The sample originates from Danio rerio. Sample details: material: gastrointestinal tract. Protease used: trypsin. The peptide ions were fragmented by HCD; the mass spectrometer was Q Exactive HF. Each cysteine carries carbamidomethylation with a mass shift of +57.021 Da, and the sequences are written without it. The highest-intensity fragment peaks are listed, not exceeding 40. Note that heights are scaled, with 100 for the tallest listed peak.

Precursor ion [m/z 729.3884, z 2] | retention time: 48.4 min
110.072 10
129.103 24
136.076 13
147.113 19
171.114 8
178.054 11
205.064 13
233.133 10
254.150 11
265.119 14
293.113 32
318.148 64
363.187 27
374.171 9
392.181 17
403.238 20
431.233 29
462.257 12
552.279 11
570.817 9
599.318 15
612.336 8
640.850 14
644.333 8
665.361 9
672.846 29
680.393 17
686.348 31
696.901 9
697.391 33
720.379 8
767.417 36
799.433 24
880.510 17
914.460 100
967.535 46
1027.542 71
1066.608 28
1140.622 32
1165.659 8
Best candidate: IGM(+15.99)LIDLSHVSEK
ID confidence: very high
PTMs: oxidation on M3; Elemental formula: C63H108N16O21S; Precursor error: +1.8 ppm; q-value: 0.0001; Order not fixed by the main ion series: S11-E12
Fragment matches:
ion	m/z
y1	147.113
y3	363.187
y4	462.257
y5	599.318
y6	686.348
y7	799.433
y8	914.460
y9	1027.542
y10	1140.622
y10++	570.817
y11++	644.333
y12++	672.846
b2	171.114
b3	318.148
b4	431.233
y1-H2O	129.103
y11-CH4SO++	612.336
y12-CH4SO++	640.850
b3-CH4SO	254.150
a4	403.238
prec-CH4SO++	697.391
prec-H2O++	720.379
internal GM(+15.99)	205.064
immonium H	110.072